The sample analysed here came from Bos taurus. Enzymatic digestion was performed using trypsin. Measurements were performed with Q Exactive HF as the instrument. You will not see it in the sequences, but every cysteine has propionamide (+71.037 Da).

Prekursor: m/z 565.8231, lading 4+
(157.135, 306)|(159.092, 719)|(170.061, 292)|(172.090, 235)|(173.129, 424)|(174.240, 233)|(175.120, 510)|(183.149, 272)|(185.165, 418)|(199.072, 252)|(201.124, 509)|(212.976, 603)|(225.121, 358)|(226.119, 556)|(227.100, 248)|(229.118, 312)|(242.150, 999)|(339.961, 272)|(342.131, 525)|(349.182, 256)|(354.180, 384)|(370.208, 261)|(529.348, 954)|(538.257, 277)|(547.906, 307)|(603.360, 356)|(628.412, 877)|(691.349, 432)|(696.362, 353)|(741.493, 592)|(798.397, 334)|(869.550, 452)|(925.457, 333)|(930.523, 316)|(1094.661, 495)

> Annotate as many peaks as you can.
- y1, 175.12
- y4, 529.35
- y5, 628.41
- y6, 741.49
- y7, 869.55
- y9, 1094.66
- b2, 242.15
- b6, 696.36
- b8, 925.46
- y10-NH3++, 603.36
- b2-NH3, 225.12
- int. DI-CO, 201.12
- int. QP, 226.12
- int. PE, 227.10
- int. DI, 229.12
- int. PED, 342.13
- int. QIQ, 370.21

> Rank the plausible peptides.
LQPEDITQIQPQQLVLQLR (99%)